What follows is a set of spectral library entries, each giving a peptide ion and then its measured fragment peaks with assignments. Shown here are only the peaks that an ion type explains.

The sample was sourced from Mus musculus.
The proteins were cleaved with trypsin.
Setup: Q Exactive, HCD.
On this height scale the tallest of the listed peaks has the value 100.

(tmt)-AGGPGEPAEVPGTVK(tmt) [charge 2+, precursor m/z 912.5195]
'141.103','2' PA-CO internal
'155.082','5' GP internal
'169.098','2' PA internal
'201.088','1' AE internal
'230.171','88' intact tag
'238.119','4' PGT-H2O internal
'256.130','2' PGT internal
'273.213','18' a1
'284.125','7' PGE internal
'298.140','9' EPA internal
'301.208','23' b1
'330.233','3' a2
'358.229','21' b2
'376.276','57' y1
'387.256','10' a3
'397.209','6' PAEV internal
'415.251','27' b3
'452.213','3' PGEPA internal
'475.345','18' y2
'541.329','4' a5
'569.325','16' b5
'576.393','6' y3
'581.256','2' PGEPAE internal
'633.417','8' y4
'670.373','42' a6
'698.368','66' b6
'712.458','8' y5-H2O
'730.467','100' y5
'795.418','4' b7
'829.535','12' y6
'838.463','4' a8
'866.461','7' b8
'903.515','1' precursor-H2O(2+)
'904.013','4' precursor-NH3(2+)
'958.573','2' y7
'967.507','7' a9
'995.501','33' b9
'1066.572','2' a10
'1067.581','2' a10 isotope
'1094.570','18' b10
'1126.668','14' y9
'1409.788','4' y12
Conf.: 0.99

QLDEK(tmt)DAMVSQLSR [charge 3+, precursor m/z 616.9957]
'101.071','8' a1
'102.055','14' imm(E)
'104.053','16' imm(M)
'112.087','9' imm(R-NH3)
'158.092','20' y1-NH3
'175.119','65' y1
'230.170','73' intact tag
'262.151','14' y2
'315.166','8' VSQ internal
'318.112','12' DAM internal
'329.182','8' a3
'358.208','13' y3-NH3
'375.235','14' y3
'470.750','18' b6-H2O(2+)
'471.253','18' b6-H2O(2+) isotope
'479.755','28' b6(2+)
'503.294','15' y4
'515.274','9' b7(2+)
'515.775','9' b7(2+) isotope
'590.326','100' y5
'602.336','9' DEK(tmt) internal
'689.394','70' y6
'820.437','27' y7
'891.470','43' y8
'958.504','8' b6
'1006.497','32' y9
Conf.: 0.99

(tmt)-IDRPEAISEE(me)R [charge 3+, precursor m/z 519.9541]
'102.056','8' imm(E)
'112.087','19' imm(R-NH3)
'157.109','5' y1-H2O
'158.093','22' y1-NH3
'175.119','58' y1
'199.108','8' PE-CO internal
'217.082','5' SE internal
'227.103','15' PE internal
'230.171','37' intact tag
'298.140','12' PEA internal
'300.168','7' y2-H2O
'301.151','13' y2-NH3
'307.695','14' b3(2+)
'315.260','9' a1
'318.178','100' y2
'343.255','17' b1
'347.708','12' b4-NH3(2+)
'412.230','5' b5-NH3(2+)
'420.743','21' b5(2+)
'456.262','14' b6(2+)
'458.282','33' b2
'512.804','9' b7(2+)
'534.253','26' y4
'547.315','12' b8-H2O(2+)
'550.789','11' y9(2+)
'556.320','16' b8(2+)
'597.357','33' b3-NH3
'611.837','5' b9-H2O(2+)
'620.841','25' b9(2+)
'647.338','13' y5
'700.361','5' y6-H2O
'718.374','21' y6
'823.451','9' b5-NH3
'847.419','6' y7
'894.489','8' b6-NH3
'944.471','23' y8
Conf.: 0.90